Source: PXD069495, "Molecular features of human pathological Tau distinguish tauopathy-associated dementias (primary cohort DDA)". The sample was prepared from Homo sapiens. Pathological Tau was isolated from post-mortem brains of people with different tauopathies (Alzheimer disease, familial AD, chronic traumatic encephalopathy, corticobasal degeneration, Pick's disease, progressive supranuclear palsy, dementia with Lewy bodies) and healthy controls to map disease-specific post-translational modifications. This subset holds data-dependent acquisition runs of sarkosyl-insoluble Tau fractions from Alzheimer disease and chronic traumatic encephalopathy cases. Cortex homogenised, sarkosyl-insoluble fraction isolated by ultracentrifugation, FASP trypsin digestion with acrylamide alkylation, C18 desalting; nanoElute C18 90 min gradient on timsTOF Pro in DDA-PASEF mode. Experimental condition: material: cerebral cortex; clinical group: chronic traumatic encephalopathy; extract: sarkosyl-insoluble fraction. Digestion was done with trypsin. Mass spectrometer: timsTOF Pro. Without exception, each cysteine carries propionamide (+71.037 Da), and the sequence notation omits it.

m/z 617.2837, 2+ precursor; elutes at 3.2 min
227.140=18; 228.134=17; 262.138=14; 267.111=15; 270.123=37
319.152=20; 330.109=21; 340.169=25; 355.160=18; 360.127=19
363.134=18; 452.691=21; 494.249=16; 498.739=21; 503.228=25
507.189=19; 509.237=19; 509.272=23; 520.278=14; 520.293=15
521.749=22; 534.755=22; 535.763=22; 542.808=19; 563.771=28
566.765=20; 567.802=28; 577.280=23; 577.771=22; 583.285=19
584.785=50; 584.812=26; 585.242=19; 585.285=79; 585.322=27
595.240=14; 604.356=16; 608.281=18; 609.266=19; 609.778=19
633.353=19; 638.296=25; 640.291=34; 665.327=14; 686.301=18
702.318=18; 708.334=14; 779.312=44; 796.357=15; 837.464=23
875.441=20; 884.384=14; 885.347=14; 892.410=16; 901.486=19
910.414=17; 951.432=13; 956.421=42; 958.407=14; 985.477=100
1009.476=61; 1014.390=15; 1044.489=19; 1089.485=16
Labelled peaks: 520.28 = y4, 985.48 = y8, 566.77 = y9(2+) +M[Oxidation], 585.24 = b5, 956.42 = b8 +EEL, 892.41 = b8-CH4SO, 585.29 = parent-CH4SO(2+), 608.28 = parent-H2O(2+)
Suggested sequence: TM[Oxidation]AQHEELMK
P(correct): 0.90
PTMs: oxidation on M2 | Calculated monoisotopic mass: 1232.5529 Da | Precursor error: -0.1 ppm | Explained intensity: 20% | Bond coverage: 5 of 9 | Protein: Nucleoprotein TPR (TPR, P12270) | Location: 1255-1264 | Observed mass: 1232.553 Da